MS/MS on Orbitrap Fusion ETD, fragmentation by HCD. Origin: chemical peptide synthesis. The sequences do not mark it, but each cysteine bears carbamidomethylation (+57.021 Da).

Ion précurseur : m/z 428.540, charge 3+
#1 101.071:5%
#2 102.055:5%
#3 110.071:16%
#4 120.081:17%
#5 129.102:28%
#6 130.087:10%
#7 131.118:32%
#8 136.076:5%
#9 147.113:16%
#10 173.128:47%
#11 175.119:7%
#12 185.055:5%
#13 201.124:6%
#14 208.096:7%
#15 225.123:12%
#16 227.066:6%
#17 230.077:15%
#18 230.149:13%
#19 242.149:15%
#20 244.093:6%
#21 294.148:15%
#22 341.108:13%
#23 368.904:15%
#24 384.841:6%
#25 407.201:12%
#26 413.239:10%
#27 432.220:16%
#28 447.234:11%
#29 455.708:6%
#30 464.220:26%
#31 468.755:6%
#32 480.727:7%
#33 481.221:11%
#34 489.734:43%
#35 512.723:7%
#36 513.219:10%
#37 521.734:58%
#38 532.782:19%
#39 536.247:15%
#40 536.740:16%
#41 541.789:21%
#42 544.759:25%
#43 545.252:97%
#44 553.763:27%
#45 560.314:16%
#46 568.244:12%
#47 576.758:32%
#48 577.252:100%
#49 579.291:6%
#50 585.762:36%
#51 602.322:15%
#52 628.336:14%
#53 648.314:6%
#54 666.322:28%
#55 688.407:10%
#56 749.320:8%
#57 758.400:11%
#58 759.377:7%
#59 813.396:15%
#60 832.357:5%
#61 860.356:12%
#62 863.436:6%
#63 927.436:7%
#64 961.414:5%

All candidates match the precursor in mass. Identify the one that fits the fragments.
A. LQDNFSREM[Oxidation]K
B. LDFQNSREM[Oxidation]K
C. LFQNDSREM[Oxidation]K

A, i.e. LQDNFSREM[Oxidation]K. b and y ions with a match: 11 for A, 5 for B and 5 for C.

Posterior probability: 0.99
Annotated peaks: {"y1": 147.113, "y2": 294.148, "y4": 579.291, "y5": 666.322, "y6": 813.396, "y6 2+": 407.201, "y7": 927.436, "y7 2+": 464.220, "y8 2+": 521.734, "y9 2+": 585.762, "b2": 242.149, "y1-H2O": 129.102, "y1-NH3": 130.087, "y2-CH4SO": 230.149, "y5-CH4SO": 602.322, "y5-H2O": 648.314, "y7-CH4SO": 863.436, "y7-CH4SO 2+": 432.220, "y7-NH3 2+": 455.708, "y8-CH4SO 2+": 489.734, "y8-NH3 2+": 513.219, "y9-CH4SO 2+": 553.763, "y9-H2O 2+": 576.758, "y9-NH3 2+": 577.252, "b2-NH3": 225.123, "Q immonium": 101.071, "E immonium": 102.055, "F immonium": 120.081}